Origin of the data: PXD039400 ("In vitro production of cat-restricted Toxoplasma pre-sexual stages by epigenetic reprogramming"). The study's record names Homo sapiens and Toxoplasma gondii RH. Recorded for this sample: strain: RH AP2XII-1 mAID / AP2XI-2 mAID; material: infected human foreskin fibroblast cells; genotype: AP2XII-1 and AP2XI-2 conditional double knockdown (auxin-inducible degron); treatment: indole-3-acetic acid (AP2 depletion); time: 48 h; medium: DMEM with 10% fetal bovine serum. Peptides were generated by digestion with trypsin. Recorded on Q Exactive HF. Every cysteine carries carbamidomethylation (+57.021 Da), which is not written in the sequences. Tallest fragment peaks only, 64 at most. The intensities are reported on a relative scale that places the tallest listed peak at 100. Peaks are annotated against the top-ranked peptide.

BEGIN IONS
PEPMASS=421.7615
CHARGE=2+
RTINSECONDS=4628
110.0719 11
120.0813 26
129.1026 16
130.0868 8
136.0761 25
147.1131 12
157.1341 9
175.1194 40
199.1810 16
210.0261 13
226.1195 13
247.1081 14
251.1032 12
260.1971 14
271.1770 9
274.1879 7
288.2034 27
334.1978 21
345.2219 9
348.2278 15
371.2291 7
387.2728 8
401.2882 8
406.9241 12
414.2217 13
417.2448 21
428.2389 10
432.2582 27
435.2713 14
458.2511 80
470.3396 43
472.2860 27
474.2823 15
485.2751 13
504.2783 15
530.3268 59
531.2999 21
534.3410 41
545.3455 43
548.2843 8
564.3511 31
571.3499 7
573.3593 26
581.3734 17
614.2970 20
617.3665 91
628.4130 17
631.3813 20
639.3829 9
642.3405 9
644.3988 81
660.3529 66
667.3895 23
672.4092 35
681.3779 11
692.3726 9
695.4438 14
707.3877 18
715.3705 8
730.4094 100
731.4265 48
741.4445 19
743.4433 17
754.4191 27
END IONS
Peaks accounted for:
mz,ion
175.1194,y_1
472.2860,y_4
672.4092,y_6
743.4433,y_7
371.2291,b_4
571.3499,b_6
Matches:
1. VATVSLPR - leaning